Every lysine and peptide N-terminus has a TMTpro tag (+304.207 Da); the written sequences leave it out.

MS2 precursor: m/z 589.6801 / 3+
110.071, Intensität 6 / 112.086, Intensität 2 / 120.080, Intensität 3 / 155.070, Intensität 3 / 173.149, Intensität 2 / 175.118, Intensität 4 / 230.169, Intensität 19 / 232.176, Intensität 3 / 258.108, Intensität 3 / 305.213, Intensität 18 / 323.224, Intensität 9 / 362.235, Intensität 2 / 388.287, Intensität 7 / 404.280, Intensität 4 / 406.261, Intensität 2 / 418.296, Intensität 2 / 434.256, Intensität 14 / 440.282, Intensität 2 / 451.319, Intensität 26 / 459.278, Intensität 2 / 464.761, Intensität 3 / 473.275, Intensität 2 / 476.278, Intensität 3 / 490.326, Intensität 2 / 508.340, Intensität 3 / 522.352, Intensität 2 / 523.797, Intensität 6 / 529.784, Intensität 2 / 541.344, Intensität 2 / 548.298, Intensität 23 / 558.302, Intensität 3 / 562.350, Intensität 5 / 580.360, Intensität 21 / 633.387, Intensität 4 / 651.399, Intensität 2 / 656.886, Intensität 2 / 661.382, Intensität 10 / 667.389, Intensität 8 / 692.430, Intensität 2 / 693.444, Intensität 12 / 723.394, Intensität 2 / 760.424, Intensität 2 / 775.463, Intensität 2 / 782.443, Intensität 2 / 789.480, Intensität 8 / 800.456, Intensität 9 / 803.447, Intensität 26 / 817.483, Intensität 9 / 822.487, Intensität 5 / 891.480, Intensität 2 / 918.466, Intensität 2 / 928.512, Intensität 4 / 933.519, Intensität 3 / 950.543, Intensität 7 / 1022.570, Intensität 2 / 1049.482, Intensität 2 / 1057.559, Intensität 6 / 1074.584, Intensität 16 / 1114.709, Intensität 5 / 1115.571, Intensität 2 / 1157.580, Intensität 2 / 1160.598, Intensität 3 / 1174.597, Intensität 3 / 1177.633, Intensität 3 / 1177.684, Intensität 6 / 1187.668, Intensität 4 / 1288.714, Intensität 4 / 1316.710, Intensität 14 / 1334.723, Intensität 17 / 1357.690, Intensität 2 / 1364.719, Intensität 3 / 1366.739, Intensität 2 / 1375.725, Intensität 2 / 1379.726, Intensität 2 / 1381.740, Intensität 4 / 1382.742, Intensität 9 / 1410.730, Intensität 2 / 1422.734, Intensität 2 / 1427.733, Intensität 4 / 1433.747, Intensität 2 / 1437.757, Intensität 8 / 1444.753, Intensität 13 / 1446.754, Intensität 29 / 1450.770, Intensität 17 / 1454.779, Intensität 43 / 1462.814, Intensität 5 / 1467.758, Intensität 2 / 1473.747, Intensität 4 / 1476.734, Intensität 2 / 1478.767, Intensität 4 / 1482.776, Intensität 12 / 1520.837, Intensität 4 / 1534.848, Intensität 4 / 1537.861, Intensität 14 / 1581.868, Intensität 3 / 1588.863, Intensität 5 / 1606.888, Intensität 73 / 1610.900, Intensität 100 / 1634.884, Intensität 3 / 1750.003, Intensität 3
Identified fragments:
451.319  y1
580.360  y2
693.444  y3
822.487  y4
950.543  y5
667.389  y8^2
434.256  b1
548.298  b2
661.382  b3
817.483  b4
473.275  b5^2
1074.584  b6
1187.668  b7
1316.710  b8
562.350  y2-H2O
933.519  y5-NH3
800.456  b4-NH3
928.512  b5-NH3
464.761  b5-NH3^2
1057.559  b6-NH3
406.261  a1
633.387  a3
1288.714  a8
112.086  immonium R-NH3
305.213  intact tag
ID: ENLRQEIEK, 99%
Modifications: only the fixed ones
Molecular formula: C64[13C]14H133N17[15N]4O24
Error: +0.1 ppm
Explained intensity: 29%
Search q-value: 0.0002
Taxon: Mus musculus
Neutral mass: 1766.018 Da
Residues the ladder does not order: none

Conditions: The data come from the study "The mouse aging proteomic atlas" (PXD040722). This one is from Mus musculus. Proteomic atlas of aging across eight mouse tissues (aorta, brain, heart, kidney, liver, lung, gastrocnemius muscle, abdominal skin) from male mice aged 6, 15, 24 and 30 months, with 4 biological replicates per age. Whole-tissue lysates and, for five tissues, a low-soluble protein-enriched fraction were analysed with TMT16plex labelling, so each multiplexed run combines all ages. Conditions of this sample: strain: C57BL/6J; genotype: wild type; mixed in run: ages 6, 15, 24 and 30 months. Peptides were generated by digestion with trypsin. For these measurements the instrument was Orbitrap Fusion Lumos.